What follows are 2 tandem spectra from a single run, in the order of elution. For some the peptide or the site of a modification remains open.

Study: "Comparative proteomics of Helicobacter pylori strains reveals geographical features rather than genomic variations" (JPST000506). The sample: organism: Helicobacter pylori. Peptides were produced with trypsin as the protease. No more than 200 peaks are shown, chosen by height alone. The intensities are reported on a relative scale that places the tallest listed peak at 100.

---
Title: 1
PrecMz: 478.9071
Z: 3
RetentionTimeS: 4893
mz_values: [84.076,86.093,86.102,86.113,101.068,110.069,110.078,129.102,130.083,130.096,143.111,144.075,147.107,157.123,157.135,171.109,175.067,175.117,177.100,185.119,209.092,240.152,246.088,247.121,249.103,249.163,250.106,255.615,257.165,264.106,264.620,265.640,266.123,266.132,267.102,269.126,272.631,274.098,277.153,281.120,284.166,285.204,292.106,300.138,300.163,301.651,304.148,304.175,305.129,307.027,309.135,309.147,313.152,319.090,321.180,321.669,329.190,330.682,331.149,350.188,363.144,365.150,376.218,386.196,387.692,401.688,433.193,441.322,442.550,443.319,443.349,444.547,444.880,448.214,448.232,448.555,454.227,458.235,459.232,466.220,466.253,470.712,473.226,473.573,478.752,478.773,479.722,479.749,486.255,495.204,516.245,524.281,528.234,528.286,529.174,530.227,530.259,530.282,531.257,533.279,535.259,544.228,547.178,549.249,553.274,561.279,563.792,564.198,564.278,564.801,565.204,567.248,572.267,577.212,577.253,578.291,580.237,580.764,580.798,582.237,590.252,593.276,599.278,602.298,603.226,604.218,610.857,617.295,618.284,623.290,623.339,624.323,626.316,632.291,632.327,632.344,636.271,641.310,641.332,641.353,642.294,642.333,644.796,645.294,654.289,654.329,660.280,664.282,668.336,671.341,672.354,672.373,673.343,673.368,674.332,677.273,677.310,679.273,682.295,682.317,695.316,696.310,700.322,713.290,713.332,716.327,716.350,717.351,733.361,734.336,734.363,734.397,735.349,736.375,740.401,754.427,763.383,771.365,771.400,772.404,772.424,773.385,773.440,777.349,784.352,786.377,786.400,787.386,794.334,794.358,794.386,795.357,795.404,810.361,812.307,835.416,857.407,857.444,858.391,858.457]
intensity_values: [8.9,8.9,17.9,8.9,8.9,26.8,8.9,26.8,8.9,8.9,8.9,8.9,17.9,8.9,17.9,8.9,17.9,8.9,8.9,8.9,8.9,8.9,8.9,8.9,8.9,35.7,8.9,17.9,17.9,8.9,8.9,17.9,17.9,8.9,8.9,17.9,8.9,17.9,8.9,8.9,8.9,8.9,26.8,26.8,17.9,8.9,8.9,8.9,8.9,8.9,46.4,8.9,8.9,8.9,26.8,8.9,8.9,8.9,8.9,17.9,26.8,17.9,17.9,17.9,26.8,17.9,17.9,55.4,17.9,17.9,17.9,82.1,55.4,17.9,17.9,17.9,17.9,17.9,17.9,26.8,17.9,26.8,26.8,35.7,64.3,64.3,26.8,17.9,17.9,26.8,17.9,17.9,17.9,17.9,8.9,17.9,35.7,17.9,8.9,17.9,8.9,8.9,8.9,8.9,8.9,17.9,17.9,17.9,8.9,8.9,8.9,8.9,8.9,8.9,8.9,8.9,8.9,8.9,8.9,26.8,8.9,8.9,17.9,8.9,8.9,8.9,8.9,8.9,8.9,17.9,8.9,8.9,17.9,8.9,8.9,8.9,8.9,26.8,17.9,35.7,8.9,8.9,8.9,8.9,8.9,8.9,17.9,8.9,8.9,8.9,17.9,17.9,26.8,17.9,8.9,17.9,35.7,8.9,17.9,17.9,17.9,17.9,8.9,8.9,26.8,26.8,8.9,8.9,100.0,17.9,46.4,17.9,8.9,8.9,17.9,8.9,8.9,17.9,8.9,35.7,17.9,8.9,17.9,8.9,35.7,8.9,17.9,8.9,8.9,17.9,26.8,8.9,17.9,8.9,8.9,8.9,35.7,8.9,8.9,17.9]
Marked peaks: 147.107 -> y1+; 376.218 -> y3+; 641.332 -> y5+; 321.180 -> y5++; 740.401 -> y6+; 528.286 -> y9++; 563.792 -> y10++; 309.135 -> b2+; 495.204 -> b4+; 582.237 -> b5+; 695.316 -> b6+; 794.386 -> b7+; 466.220 -> b8++; 530.259 -> b9++; 580.764 -> b10++; 644.796 -> b11++; 129.102 -> y1-H2O+; 130.083 -> y1-NH3+; 257.165 -> y2-H2O+; 486.255 -> y4-H2O+; 623.339 -> y5-H2O+; 624.323 -> y5-NH3+; 292.106 -> b2-NH3+; 363.144 -> b3-NH3+; 564.198 -> b5-H2O+; 677.310 -> b6-H2O+; 777.349 -> b7-NH3+; 572.267 -> b10-NH3++; 473.226 -> parent-NH3+++; 110.069 -> Imm-H; 565.204 -> b5-H2O+ isotope; 642.333 -> y5+ isotope; 645.294 -> b11++ isotope
Possible identities:
1) NH[Carbamidomethyl]ADSLVHQTQK [60%]
2) [Carbamidomethyl]-NHADSLVHQTQK [15%]
3) another sequence or form [25%]
Too few site-determining ions to place the modification firmly.

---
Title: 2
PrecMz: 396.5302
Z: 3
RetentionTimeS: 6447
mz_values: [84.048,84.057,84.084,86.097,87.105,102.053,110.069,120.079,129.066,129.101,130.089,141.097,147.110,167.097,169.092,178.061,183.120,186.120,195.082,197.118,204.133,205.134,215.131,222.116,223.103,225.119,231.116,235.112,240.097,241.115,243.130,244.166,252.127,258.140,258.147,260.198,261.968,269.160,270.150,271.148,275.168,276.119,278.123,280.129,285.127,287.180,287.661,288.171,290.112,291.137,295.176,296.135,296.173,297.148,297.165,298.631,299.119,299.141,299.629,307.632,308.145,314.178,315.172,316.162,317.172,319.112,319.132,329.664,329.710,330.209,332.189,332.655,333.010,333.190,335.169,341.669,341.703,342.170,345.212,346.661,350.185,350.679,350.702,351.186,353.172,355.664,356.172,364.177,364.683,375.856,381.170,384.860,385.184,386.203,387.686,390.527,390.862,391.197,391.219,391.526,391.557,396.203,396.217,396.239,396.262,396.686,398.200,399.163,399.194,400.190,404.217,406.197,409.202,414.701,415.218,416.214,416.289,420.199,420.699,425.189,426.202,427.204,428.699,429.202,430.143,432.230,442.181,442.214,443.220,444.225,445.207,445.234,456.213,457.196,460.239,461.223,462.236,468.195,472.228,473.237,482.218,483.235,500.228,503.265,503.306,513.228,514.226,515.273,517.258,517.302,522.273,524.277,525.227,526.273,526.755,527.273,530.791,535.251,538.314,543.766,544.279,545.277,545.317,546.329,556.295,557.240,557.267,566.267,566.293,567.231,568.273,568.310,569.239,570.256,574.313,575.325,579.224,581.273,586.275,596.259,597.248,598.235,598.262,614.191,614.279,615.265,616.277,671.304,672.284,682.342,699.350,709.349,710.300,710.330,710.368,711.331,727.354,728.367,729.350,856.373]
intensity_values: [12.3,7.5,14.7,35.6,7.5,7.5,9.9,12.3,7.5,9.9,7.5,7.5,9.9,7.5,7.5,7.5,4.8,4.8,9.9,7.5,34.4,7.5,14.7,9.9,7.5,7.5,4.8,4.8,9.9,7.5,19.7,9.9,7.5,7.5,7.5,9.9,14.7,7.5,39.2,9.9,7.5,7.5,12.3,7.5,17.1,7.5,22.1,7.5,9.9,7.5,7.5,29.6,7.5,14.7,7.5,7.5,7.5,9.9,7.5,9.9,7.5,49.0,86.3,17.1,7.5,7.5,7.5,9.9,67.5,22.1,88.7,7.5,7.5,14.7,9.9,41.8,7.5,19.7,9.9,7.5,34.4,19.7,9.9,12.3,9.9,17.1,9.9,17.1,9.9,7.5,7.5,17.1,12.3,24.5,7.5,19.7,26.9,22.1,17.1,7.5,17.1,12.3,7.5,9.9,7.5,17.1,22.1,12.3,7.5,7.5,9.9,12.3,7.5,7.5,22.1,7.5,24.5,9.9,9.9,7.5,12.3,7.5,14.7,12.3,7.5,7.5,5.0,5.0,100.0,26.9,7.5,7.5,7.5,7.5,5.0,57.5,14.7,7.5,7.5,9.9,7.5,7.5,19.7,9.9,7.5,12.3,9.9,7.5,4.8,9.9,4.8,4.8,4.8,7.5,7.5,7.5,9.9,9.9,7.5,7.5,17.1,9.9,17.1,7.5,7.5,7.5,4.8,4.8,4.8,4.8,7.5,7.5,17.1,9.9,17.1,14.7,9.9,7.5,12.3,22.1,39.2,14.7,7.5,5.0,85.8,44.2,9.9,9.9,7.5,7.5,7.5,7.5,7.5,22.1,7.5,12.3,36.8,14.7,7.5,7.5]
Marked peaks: nothing assigned
Possible identities: not identified